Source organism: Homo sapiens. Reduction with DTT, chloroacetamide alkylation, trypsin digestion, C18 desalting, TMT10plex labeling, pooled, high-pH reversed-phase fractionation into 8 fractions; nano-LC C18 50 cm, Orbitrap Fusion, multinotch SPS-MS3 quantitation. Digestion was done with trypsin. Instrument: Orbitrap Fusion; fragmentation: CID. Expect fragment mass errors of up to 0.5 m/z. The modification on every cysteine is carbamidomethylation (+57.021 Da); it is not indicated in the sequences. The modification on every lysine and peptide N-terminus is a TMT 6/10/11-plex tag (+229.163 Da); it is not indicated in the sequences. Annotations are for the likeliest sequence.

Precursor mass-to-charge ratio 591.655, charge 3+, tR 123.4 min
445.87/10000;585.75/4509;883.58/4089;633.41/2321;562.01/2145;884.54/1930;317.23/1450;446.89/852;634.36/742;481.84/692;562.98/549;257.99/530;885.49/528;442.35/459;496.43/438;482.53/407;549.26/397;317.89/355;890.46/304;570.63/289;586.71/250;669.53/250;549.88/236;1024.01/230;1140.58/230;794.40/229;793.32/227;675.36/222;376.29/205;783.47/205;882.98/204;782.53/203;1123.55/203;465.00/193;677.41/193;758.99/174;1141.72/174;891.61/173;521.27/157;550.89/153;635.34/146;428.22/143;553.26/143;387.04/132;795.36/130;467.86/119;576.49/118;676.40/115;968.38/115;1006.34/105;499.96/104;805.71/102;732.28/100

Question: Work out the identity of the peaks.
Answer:
- y1 +K, 376.29
- y3 +PC, 633.41
- y3++, 317.23
- y4 +C, 793.32
- y5 +P, 890.46
- y5++, 445.87
- y6++ +T, 496.43
- b3 +YLY, 669.53
- b4 +L, 782.53
- b5 +T, 883.58
- b5++, 442.35
- b7 +PC, 1140.58
- b6-H2O++, 481.84
- b7-H2O++, 562.01
- precursor-H2O+++, 585.75
- b5 isotope, 884.54
- y5 isotope, 891.61
- b7 isotope, 1141.72

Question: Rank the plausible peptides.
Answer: YLYLTPCPCK
Chance of being right: 99%
Alternatives: none found

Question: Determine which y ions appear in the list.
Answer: y1, y3, y4, y5 and y6.